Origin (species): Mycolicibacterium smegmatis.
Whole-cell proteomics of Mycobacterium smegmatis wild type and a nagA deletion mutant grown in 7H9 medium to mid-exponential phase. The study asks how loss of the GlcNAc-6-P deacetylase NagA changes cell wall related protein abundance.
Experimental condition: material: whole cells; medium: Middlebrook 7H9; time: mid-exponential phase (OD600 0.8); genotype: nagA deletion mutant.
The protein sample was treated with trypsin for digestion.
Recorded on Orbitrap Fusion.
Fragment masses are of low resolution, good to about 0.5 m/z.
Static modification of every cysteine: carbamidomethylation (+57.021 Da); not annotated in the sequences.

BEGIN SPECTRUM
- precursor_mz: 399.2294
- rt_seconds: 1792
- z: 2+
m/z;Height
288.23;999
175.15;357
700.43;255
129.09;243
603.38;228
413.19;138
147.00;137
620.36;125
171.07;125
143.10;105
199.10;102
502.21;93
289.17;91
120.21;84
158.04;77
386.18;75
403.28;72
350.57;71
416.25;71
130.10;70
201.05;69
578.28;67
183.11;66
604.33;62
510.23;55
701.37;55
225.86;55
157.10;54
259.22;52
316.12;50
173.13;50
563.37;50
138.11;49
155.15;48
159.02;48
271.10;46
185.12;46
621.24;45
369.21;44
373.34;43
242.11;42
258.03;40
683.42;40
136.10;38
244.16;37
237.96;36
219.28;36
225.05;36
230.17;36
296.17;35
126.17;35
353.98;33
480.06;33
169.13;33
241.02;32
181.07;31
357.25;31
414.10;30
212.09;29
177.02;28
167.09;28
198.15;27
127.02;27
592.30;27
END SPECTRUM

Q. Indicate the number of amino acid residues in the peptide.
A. 7 residues.

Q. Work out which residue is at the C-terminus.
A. That is arginine (R).

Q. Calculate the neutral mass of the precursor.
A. 796.444 Da, where the mass equals 2 times (m/z − 1.00728).

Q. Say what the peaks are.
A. 175.15 [y1 +R], 288.23 [y2 +I], 403.28 [y3 +D], 502.21 [y4 +V], 603.38 [y5 +T], 700.43 [y6 +P], 296.17 [b3 +PPT], 510.23 [b5 +VD], 157.10 [y1-H2O], 386.18 [y3-NH3], 683.42 [y6-NH3], 167.09 [a2], 604.33 [y5 isotope], 701.37 [y6 isotope]

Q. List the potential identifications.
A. PPTVDIR
Reliability: high, 99%

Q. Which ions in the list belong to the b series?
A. b3 and b5.